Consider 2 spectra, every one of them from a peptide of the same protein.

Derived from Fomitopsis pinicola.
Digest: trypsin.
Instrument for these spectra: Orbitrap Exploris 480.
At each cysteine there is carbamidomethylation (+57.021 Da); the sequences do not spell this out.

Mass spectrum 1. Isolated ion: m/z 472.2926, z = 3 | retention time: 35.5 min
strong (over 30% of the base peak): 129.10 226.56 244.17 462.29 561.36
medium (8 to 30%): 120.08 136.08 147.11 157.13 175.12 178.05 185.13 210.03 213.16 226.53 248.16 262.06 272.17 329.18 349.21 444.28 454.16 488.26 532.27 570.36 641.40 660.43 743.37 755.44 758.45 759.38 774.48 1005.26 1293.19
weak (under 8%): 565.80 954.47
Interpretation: KILASGANVVLTTK
Certainty: 99%
Next best: n/a
Ions assigned:
m/z 147.11: y1
m/z 248.16: y2
m/z 349.21: y3
m/z 462.29: y4
m/z 561.36: y5
m/z 660.43: y6
m/z 774.48: y7
m/z 570.36: b6
m/z 641.40: b7
m/z 755.44: b8
m/z 129.10: y1-H2O
m/z 444.28: y4-H2O
m/z 329.18: int LASG

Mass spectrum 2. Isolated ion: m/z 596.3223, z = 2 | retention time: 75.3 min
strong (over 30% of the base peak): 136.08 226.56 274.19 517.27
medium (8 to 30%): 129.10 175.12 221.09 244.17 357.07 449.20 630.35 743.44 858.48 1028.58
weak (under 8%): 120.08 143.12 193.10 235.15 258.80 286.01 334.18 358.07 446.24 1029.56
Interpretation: YGLDLLAGDVR
Certainty: 99%
Next best: n/a
Ions assigned:
m/z 175.12: y1
m/z 274.19: y2
m/z 446.24: y4
m/z 517.27: y5
m/z 630.35: y6
m/z 743.44: y7
m/z 858.48: y8
m/z 1028.58: y10
m/z 221.09: b2
m/z 334.18: b3
m/z 449.20: b4
m/z 193.10: a2
m/z 136.08: imm Y

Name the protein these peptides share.
T-complex protein 1 subunit alpha (FOMPIDRAFT_1021074, S8ELA9, Fomitopsis schrenkii).

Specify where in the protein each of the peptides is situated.
KILASGANVVLTTK (282-295), YGLDLLAGDVR (494-504).

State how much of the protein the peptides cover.
5%, that is 25 of 554 residues.